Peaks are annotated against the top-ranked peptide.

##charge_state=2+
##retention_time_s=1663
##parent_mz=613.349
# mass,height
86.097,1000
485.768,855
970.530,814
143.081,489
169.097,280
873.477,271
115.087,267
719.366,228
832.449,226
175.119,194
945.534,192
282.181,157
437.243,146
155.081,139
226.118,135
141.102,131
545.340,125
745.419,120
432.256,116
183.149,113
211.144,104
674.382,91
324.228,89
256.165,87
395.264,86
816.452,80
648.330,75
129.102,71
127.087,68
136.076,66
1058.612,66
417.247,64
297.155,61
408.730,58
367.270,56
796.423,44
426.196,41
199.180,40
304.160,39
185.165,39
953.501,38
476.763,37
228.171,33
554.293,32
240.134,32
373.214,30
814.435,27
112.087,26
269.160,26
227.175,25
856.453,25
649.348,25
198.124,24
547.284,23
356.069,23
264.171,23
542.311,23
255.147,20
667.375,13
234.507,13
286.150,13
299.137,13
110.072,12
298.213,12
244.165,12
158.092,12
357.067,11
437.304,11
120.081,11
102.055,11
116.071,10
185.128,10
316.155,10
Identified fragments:
ion	m/z
y1	175.119
y2	304.160
y3	417.247
y4	545.340
y5	674.382
y6	745.419
y6++	373.214
y7	816.452
y7++	408.730
y8	873.477
y8++	437.243
y9	970.530
y9++	485.768
y10++	542.311
b1	143.081
b2	256.165
y1-NH3	158.092
y2-H2O	286.150
y8-NH3	856.453
y9-NH3	953.501
y9-H2O++	476.763
a1	115.087
a2	228.171
PG-CO internal	127.087
PG internal	155.081
IP-CO internal	183.149
IP internal	211.144
PGA internal	226.118
PGAA internal	297.155
PGAAE internal	426.196
PGAAEK internal	554.293
Imm-L/I	86.097
Imm-E	102.055
Imm-R-NH3	112.087
Ranked matches:
- [Carbamyl]-VIPGAAEKIER (confidence 0.99)
Modified residues: carbamylation on the N-terminus
Species: Homo sapiens

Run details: Sample origin: Homo sapiens. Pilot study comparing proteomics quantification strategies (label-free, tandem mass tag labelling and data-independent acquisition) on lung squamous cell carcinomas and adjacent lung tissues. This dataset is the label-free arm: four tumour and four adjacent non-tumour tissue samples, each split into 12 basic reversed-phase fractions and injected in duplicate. The enzyme used for digestion was trypsin. Fragmentation by HCD.